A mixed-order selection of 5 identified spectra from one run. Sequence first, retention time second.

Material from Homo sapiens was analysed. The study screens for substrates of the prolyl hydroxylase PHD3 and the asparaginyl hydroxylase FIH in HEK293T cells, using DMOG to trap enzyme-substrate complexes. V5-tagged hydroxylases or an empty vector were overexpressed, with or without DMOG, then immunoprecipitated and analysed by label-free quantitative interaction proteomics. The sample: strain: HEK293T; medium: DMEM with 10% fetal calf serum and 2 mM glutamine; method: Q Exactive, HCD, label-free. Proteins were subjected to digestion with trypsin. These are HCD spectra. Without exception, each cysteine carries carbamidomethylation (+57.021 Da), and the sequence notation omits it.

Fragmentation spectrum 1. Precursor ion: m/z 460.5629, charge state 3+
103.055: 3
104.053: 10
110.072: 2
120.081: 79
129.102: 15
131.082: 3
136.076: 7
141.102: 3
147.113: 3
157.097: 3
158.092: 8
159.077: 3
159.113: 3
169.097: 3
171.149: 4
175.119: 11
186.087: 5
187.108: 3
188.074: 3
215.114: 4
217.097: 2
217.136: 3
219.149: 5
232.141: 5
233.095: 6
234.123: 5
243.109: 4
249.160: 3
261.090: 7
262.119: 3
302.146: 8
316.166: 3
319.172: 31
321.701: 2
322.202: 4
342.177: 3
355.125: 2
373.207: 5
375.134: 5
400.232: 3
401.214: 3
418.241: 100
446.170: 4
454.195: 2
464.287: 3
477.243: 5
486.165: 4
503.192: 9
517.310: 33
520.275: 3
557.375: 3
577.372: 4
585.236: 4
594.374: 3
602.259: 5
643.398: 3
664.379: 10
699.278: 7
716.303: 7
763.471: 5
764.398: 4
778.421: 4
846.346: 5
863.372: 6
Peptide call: MENAGVNFVVSGR
Estimated confidence: very high
Not ruled out: none close
Marked peaks:
104.05 M immonium
120.08 F immonium
129.10 internal GV-CO
157.10 internal GV
158.09 y1-NH3
159.11 internal VS-CO
169.10 internal VS-H2O
175.12 y1
186.09 internal NA
187.11 internal VS
215.11 y2-NH3
232.14 y2
233.10 a2
234.12 internal NF-CO
243.11 internal NAG
261.09 b2
262.12 internal NF
302.15 y3-NH3
319.17 y3
342.18 internal NAGV
375.13 b3
400.23 y4-H2O
401.21 y4-NH3
418.24 y4
446.17 b4
486.17 b5-NH3
503.19 b5
517.31 y5
585.24 b6-NH3
602.26 b6
664.38 y6
699.28 b7-NH3
716.30 b7
778.42 y7
846.35 b8-NH3
863.37 b8
Retention time: 37.6 min

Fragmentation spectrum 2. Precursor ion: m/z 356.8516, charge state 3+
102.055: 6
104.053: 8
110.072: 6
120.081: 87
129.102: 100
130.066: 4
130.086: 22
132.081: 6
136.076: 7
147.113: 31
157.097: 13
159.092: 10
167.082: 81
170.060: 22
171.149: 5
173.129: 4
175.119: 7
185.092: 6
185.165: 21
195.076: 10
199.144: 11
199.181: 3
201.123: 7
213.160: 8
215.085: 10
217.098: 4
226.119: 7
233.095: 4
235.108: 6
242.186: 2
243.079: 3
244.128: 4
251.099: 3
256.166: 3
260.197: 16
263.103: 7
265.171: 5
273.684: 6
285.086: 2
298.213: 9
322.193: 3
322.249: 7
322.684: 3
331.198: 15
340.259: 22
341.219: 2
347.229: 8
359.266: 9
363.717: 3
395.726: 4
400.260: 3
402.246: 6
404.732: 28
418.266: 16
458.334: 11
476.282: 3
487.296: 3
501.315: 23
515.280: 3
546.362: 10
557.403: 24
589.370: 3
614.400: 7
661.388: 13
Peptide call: EMFDKASLK
Estimated confidence: very high
Not ruled out: none close
Marked peaks:
102.06 a1
104.05 M immonium
120.08 F immonium
129.10 y1-H2O
130.09 y1-NH3
147.11 y1
201.12 y4-NH3(2+)
233.10 a2
242.19 y2-H2O
243.08 b2-H2O
260.20 y2
265.17 y5-NH3(2+)
273.68 y5(2+)
322.19 y6-H2O(2+)
322.68 y6-NH3(2+)
331.20 y6(2+)
347.23 y3
395.73 y7-H2O(2+)
400.26 y4-H2O
404.73 y7(2+)
418.27 y4
546.36 y5
661.39 y6
Retention time: 28.0 min

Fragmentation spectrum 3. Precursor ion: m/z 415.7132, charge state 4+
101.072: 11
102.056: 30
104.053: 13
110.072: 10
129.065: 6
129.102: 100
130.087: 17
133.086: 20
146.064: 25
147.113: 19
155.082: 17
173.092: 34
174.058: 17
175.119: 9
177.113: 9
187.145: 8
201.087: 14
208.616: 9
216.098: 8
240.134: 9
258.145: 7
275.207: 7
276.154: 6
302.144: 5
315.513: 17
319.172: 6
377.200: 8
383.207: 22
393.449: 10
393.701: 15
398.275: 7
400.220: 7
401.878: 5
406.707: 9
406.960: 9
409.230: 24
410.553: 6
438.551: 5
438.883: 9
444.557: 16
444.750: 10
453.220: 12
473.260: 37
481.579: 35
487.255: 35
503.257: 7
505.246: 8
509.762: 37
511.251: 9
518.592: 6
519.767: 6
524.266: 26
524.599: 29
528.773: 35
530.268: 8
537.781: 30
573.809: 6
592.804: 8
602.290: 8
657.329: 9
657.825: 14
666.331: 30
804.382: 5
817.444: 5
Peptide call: AEKEEENRRLEEK
Estimated confidence: very high
Not ruled out: none close
Marked peaks:
102.06 E immonium
129.10 y1-H2O
130.09 y1-NH3
147.11 y1
173.09 a2
201.09 b2
258.15 y2-H2O
276.15 y2
315.51 y7(3+)
444.56 y10(3+)
487.26 y11(3+)
505.25 b12(3+)
528.77 y8-NH3(2+)
530.27 y12(3+)
592.80 y9-H2O(2+)
657.33 y10-H2O(2+)
666.33 y10(2+)
Retention time: 14.1 min

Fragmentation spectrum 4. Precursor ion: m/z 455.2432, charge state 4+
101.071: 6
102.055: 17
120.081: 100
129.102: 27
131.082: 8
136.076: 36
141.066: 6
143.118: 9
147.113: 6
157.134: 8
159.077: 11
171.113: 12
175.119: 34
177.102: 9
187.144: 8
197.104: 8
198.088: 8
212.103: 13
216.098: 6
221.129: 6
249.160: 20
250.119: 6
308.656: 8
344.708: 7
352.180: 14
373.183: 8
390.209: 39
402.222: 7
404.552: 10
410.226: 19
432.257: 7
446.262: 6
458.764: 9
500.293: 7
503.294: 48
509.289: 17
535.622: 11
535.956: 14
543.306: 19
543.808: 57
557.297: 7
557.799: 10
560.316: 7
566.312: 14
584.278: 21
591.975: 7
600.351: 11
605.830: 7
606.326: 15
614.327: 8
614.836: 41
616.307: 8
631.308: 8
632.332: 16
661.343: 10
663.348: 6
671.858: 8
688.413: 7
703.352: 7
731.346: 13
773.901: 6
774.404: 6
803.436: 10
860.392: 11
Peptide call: LGTGFNPNTLDKQKER
Estimated confidence: very high
Not ruled out: none close
Marked peaks:
101.07 Q immonium
102.06 E immonium
120.08 F immonium
143.12 a2
171.11 b2
175.12 y1
198.09 internal GTG-H2O
216.10 internal GTG
344.71 y5(2+)
402.22 y6(2+)
410.23 y10(3+)
432.26 y3
458.76 y7(2+)
509.29 y8(2+)
557.80 y9-NH3(2+)
560.32 y4
566.31 y9(2+)
605.83 y10-H2O(2+)
606.33 y10-NH3(2+)
614.84 y10(2+)
663.35 y11-NH3(2+)
671.86 y11(2+)
688.41 y5
773.90 y13(2+)
774.40 y13(2+) M+1
803.44 y6
Retention time: 28.7 min

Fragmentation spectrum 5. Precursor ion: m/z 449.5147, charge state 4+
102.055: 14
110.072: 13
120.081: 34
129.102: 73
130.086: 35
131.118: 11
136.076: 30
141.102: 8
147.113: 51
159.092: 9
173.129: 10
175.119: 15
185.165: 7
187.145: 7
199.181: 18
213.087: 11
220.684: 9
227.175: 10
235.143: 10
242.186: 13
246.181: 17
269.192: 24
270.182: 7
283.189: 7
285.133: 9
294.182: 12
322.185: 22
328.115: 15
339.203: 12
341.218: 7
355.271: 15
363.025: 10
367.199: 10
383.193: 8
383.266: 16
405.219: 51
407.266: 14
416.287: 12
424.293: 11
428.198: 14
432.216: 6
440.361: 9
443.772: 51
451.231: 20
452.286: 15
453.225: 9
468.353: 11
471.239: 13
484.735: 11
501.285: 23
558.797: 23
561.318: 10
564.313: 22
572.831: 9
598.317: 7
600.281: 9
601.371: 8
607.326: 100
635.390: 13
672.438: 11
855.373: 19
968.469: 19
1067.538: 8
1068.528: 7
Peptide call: LKLLNPDDLREEIVK
Estimated confidence: very high
Not ruled out: none close
Marked peaks:
102.06 E immonium
129.10 y1-H2O
130.09 y1-NH3
147.11 y1
242.19 b2
246.18 y2
283.19 b5-NH3(2+)
328.12 internal PDD
341.22 internal LLN
355.27 b3
405.22 y10(3+)
440.36 a4
443.77 y7(2+)
468.35 b4
501.29 y8(2+)
558.80 y9(2+)
561.32 y14(3+)
598.32 y10-H2O(2+)
607.33 y10(2+)
Retention time: 44.8 min